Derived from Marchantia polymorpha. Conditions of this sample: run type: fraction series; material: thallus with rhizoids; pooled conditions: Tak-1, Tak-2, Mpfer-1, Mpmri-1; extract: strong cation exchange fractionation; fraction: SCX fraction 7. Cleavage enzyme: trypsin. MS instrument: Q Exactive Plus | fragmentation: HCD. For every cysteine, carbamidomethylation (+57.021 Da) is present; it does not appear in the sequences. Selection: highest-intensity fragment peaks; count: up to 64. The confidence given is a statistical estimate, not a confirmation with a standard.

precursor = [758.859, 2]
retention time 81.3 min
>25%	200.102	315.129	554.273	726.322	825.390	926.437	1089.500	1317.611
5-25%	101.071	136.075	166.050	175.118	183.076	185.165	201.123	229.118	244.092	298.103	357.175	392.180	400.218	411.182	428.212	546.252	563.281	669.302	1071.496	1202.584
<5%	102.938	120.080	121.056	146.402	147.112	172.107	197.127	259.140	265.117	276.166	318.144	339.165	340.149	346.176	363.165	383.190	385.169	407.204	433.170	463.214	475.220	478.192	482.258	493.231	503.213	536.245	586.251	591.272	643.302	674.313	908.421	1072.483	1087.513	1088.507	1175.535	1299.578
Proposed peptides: {"AQDLYTVGDFMTR": "very strong"}
Modifications: none; Chemical formula: C66H101N17O22S; Calculated monoisotopic mass: 1515.7028 Da; Order not shown by the fragments: A1-Q2
Ion assignments:
315.129: b_3
926.437: y_8
1089.500: y_9
726.322: y_6
200.102: b_2
1317.611: y_11
825.390: y_7
554.273: y_4
183.076: b_2-NH3
1202.584: y_10
136.075: Imm-Y
400.218: a_4
298.103: b_3-NH3
428.212: b_4
244.092: internal-QD
175.118: y_1
229.118: internal-DL
101.071: Imm-Q
392.180: internal-DLY
669.302: y_5
357.175: internal-QDL
563.281: a_5
411.182: b_4-NH3
201.123: internal-TV
1071.496: y_9-H2O
276.166: y_2
407.204: y_3
591.272: b_5
172.107: a_2
908.421: y_8-H2O
1072.483: y_9-NH3
265.117: internal-YT
259.140: y_2-NH3
120.080: Imm-F
536.245: y_9-H2O(2+)
674.313: b_6-H2O
493.231: internal-DLYT